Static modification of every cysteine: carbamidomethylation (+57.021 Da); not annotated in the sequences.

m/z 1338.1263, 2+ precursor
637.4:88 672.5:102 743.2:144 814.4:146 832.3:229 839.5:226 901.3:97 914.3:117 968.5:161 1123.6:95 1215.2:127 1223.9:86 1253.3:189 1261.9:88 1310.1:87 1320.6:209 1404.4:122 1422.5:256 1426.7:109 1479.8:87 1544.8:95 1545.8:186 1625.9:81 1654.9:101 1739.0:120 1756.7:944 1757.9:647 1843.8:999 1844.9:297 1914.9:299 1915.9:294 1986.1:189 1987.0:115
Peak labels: 637.4 -> y5, 839.5 -> y7, 968.5 -> y8, 1253.3 -> y11, 1544.8 -> y14, 1756.7 -> y16, 1843.8 -> y17, 1914.9 -> y18, 1123.6 -> y21²⁺, 1223.9 -> y23²⁺, 832.3 -> b9, 1422.5 -> b15, 1479.8 -> b16, 672.5 -> b7-H2O, 743.2 -> b8-H2O, 814.4 -> b9-H2O, 901.3 -> b10-H2O, 1404.4 -> b15-H2O, 1757.9 -> y16 13C, 1844.9 -> y17 13C, 1915.9 -> y18 13C
Sequence: SAAAELFAASPDGSFGDLETTYEAVR, probability 90%
PTMs: none; Theoretical neutral mass: 2674.2399 Da; Explained intensity: 79%; Bond coverage: 11 of 25; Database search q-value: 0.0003; Taxon: Oryza sativa

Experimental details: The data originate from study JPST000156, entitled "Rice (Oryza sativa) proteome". The sample was sourced from Oryza sativa. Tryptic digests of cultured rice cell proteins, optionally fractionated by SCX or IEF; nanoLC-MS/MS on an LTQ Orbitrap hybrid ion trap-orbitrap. Digested with trypsin. Analysis was carried out on LTQ Orbitrap. Fragment masses are of low resolution, good to about 0.5 m/z.